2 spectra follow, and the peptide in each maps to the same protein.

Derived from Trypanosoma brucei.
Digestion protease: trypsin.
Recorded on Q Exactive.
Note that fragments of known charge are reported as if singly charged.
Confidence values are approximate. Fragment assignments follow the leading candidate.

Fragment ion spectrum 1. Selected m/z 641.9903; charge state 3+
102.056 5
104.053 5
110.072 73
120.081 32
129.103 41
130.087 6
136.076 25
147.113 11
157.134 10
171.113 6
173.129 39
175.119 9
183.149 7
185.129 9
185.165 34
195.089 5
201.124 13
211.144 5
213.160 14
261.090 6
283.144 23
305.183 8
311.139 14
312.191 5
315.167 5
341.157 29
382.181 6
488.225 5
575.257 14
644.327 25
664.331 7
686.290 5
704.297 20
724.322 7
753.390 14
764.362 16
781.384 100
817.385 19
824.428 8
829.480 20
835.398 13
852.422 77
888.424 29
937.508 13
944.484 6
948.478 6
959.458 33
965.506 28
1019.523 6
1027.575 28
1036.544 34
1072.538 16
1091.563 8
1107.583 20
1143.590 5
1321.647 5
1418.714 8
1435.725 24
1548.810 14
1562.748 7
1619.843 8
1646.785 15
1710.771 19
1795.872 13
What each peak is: 341.157 y3 +HGQ; 488.225 y4 +F; 575.257 y5 +S; 704.297 y6 +E; 817.385 y7 +L; 888.424 y8 +A; 959.458 y9 +A; 1072.538 y10 +L; 1143.590 y11 +A; 1795.872 y17; 644.327 b6; 781.384 b7 +H; 852.422 b8 +A; 965.506 b9 +L; 1036.544 b10 +A; 1107.583 b11 +A; 686.290 y6-H2O; 1562.748 y15-NH3; 764.362 b7-NH3; 835.398 b8-NH3; 948.478 b9-NH3; 1019.523 b10-NH3; 753.390 a7; 824.428 a8; 937.508 a9; 157.134 internal AL-CO; 171.113 internal VA; 185.129 internal AL; 195.089 internal HG; 102.056 E immonium; 110.072 H immonium; 120.081 F immonium
Leading candidate: KSEEVAHALAALESFHGQ
Match probability: 0.99

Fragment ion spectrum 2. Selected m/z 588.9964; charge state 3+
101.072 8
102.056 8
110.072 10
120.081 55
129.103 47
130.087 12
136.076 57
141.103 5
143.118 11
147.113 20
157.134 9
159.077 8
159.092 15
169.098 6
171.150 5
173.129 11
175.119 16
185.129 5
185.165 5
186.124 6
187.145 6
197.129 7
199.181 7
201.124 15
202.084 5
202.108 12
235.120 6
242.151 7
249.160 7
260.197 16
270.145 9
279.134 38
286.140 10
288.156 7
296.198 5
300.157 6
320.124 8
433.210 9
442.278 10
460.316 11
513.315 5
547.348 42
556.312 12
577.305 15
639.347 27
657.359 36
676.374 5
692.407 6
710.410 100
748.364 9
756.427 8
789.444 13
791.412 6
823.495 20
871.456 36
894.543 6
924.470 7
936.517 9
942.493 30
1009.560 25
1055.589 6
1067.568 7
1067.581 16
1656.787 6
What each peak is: 147.113 y1 +K; 260.197 y2 +L; 187.145 y3 2+ +L; 460.316 y4 +S; 547.348 y5 +S; 710.410 y6 +Y; 823.495 y7 +L; 1009.560 y9 +DA; 556.312 b5; 657.359 b6 +T; 756.427 b7 +V; 871.456 b8 +D; 942.493 b9 +A; 129.103 y1-H2O; 130.087 y1-NH3; 296.198 b3-NH3; 270.145 b5-NH3 2+; 639.347 b6-H2O; 157.134 internal IA-CO; 173.129 internal TV-CO; 185.129 internal IA; 201.124 internal TV; 286.140 internal VDA; 288.156 internal SSL; 300.157 internal DAL; 101.072 Q immonium; 136.076 Y immonium
Leading candidate: KIAQDTVDALYSSLLK
Match probability: 0.99

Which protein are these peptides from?
Glycerol-3-phosphate dehydrogenase (Tb11.02.5280, Q384S7).

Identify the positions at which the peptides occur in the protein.
KIAQDTVDALYSSLLK (443-458), KSEEVAHALAALESFHGQ (586-603).

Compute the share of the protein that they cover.
Sequence coverage: 34/603 residues, 6%.